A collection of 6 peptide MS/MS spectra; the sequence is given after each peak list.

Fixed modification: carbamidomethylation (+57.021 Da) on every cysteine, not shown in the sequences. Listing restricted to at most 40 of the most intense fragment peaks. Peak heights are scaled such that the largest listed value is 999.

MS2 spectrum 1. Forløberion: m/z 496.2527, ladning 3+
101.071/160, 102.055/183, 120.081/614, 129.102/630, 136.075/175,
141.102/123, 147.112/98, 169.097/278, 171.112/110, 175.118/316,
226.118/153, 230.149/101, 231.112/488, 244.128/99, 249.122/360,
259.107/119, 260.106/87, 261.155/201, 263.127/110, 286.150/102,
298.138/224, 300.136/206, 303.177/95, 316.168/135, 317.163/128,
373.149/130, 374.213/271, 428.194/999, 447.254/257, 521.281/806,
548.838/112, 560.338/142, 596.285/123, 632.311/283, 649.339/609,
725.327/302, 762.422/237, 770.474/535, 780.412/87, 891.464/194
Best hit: PAMQPAEIQFAQR 0.99
Interpreted peaks: [(101.07, "imm. Q"), (102.06, "imm. E"), (120.08, "imm. F"), (141.10, "a(2)"), (169.10, "b(2)"), (175.12, "y(1)"), (226.12, "int. QP"), (260.11, "int. MQ"), (286.15, "y(2)-NH3"), (298.14, "int. PAE"), (300.14, "b(3)"), (303.18, "y(2)"), (374.21, "y(3)"), (428.19, "b(4)"), (521.28, "y(4)"), (596.29, "b(6)"), (632.31, "y(5)-NH3"), (649.34, "y(5)"), (725.33, "b(7)"), (762.42, "y(6)"), (891.46, "y(7)")]

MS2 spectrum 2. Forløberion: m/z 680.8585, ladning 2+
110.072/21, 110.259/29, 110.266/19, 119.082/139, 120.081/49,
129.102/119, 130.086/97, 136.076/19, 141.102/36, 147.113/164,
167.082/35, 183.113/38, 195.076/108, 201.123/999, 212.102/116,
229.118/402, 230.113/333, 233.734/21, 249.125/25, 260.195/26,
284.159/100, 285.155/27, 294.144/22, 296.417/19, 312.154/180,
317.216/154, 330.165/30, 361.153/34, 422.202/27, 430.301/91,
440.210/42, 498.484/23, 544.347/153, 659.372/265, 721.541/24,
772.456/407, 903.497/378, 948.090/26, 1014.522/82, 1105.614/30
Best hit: DLTQMLDNLGLK 0.99
Interpreted peaks: [(129.10, "y(1)-H2O"), (130.09, "y(1)-NH3"), (147.11, "y(1)"), (201.12, "a(2)"), (212.10, "int. TQ-H2O"), (229.12, "b(2)"), (230.11, "int. TQ"), (260.20, "y(2)"), (285.16, "int. NLG"), (312.15, "b(3)-H2O"), (317.22, "y(3)"), (330.17, "b(3)"), (361.15, "int. TQM"), (430.30, "y(4)"), (440.21, "b(4)-H2O"), (544.35, "y(5)"), (659.37, "y(6)"), (772.46, "y(7)"), (903.50, "y(8)"), (1014.52, "y(9)-NH3")]

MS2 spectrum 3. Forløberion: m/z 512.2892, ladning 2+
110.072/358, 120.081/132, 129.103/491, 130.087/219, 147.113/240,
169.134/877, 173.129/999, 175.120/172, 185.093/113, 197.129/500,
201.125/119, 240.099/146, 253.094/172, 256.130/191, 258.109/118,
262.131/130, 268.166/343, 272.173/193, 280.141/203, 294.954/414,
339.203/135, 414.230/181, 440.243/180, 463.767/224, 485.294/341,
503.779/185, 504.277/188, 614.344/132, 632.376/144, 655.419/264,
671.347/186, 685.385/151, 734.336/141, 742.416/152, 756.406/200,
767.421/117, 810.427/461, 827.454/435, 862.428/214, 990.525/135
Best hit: PVAAAEGRPR 0.99
Interpreted peaks: [(169.13, "a(2)"), (175.12, "y(1)"), (197.13, "b(2)"), (240.10, "int. AEG-H2O"), (258.11, "int. AEG"), (268.17, "b(3)"), (272.17, "y(2)"), (339.20, "b(4)"), (414.23, "y(8)^2+"), (463.77, "y(9)^2+"), (485.29, "y(4)"), (503.78, "parent-NH3^2+"), (504.28, "parent-NH3^2+ iso1"), (614.34, "y(5)"), (685.39, "y(6)"), (756.41, "y(7)"), (810.43, "y(8)-NH3"), (827.45, "y(8)")]

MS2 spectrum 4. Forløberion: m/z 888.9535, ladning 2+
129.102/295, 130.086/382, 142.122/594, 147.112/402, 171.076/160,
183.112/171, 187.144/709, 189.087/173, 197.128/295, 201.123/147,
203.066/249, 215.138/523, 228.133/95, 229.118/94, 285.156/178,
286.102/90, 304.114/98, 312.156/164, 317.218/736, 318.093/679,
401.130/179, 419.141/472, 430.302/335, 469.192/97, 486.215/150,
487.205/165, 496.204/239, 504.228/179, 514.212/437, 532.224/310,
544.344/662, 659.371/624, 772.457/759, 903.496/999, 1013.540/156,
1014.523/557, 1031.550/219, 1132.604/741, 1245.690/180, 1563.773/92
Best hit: ITSDDLTQMLDNLGLK 0.99
Interpreted peaks: [(129.10, "y(1)-H2O"), (130.09, "y(1)-NH3"), (147.11, "y(1)"), (171.08, "int. TS-H2O"), (187.14, "a(2)"), (189.09, "int. TS"), (197.13, "b(2)-H2O"), (201.12, "int. DL-CO"), (203.07, "int. SD"), (215.14, "b(2)"), (228.13, "int. NL"), (229.12, "int. DL"), (285.16, "int. NLG"), (286.10, "int. TSD-H2O"), (304.11, "int. TSD"), (317.22, "y(3)"), (318.09, "int. SDD"), (419.14, "int. TSDD"), (430.30, "y(4)"), (504.23, "a(5)"), (514.21, "b(5)-H2O"), (532.22, "b(5)"), (544.34, "y(5)"), (659.37, "y(6)"), (772.46, "y(7)"), (903.50, "y(8)"), (1013.54, "y(9)-H2O"), (1014.52, "y(9)-NH3"), (1031.55, "y(9)"), (1132.60, "y(10)"), (1245.69, "y(11)")]

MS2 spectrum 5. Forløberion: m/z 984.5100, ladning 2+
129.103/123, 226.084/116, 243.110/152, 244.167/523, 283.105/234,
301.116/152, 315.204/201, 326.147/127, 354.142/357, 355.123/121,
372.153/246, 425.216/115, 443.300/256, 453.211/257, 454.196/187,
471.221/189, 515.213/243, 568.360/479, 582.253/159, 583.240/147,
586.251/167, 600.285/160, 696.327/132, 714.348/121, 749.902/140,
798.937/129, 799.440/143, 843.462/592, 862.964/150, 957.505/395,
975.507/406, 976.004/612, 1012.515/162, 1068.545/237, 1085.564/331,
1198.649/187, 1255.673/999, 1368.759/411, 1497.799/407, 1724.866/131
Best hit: ENGAVELGIQNPSTDKAPK 0.99
Interpreted peaks: [(129.10, "y(1)-H2O"), (226.08, "b(2)-H2O"), (243.11, "int. QN"), (244.17, "y(2)"), (283.11, "b(3)-H2O"), (301.12, "b(3)"), (315.20, "y(3)"), (354.14, "b(4)-H2O"), (355.12, "b(4)-NH3"), (372.15, "b(4)"), (443.30, "y(4)"), (453.21, "b(5)-H2O"), (454.20, "b(5)-NH3"), (471.22, "b(5)"), (582.25, "b(6)-H2O"), (583.24, "b(6)-NH3"), (696.33, "b(7)-NH3"), (798.94, "y(15)^2+"), (799.44, "y(15)^2+ iso1"), (843.46, "y(8)"), (862.96, "y(17)^2+"), (957.51, "y(9)"), (975.51, "parent-H2O^2+"), (976.00, "parent-NH3^2+"), (1068.55, "y(10)-NH3"), (1085.56, "y(10)"), (1198.65, "y(11)"), (1255.67, "y(12)"), (1368.76, "y(13)"), (1497.80, "y(14)"), (1724.87, "b(17)")]

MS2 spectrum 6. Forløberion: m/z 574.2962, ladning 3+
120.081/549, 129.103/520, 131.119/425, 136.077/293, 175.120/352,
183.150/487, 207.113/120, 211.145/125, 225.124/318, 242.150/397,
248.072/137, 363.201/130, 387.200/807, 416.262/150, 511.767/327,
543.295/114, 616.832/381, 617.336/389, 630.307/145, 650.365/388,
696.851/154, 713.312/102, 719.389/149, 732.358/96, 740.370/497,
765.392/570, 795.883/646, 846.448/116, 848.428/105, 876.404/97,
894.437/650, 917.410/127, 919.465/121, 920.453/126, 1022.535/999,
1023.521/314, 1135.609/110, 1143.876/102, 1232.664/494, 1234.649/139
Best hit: LQSCPIKEDSFLQR 0.99
Interpreted peaks: [(120.08, "imm. F"), (175.12, "y(1)"), (183.15, "int. PI-CO"), (211.15, "int. PI"), (225.12, "b(2)-NH3"), (242.15, "b(2)"), (248.07, "int. SC"), (416.26, "y(3)"), (511.77, "y(8)^2+"), (616.83, "y(10)^2+"), (617.34, "y(10)^2+ iso1"), (650.37, "y(5)"), (696.85, "y(11)^2+"), (740.37, "y(12)^2+"), (765.39, "y(6)"), (795.88, "y(13)-NH3^2+"), (894.44, "y(7)"), (1022.54, "y(8)"), (1135.61, "y(9)"), (1232.66, "y(10)")]

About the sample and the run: The origin of the sample is Homo sapiens. Peptides were fragmented with HCD.